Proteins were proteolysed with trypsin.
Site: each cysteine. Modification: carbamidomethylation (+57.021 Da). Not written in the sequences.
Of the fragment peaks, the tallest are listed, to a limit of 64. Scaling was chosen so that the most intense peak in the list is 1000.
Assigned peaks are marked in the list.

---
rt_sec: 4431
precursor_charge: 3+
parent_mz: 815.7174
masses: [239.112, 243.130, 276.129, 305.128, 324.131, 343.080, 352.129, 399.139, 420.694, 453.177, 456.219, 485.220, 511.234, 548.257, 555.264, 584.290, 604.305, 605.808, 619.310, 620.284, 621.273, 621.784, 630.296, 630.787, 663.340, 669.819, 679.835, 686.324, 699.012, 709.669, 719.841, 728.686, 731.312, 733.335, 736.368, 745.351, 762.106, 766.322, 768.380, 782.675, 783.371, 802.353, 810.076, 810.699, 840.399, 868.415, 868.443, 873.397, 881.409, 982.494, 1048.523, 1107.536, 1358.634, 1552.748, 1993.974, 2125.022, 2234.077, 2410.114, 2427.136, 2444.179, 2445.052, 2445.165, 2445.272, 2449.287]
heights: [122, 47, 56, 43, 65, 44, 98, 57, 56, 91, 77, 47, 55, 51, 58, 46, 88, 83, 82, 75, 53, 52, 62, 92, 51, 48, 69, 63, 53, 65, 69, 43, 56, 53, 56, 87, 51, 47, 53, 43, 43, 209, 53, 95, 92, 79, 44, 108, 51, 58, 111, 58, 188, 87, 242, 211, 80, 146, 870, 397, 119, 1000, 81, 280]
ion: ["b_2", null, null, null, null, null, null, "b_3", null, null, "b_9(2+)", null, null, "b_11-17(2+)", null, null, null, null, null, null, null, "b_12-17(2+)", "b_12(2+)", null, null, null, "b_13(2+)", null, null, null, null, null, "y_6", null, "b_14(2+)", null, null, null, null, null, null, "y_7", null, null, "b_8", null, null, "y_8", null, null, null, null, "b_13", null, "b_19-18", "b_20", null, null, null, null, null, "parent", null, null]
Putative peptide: HTCGGTLIASNFVLTAAHCISNT
Posterior probability: 99%
Precursor mass error: -11.2 ppm; Intensity explained: 37%; Cleavages seen: 11 of 22; Source protein: Chymotrypsin-C (CTRC, Q99895); Residues: 57-79; Precursor neutral mass: 2444.130 Da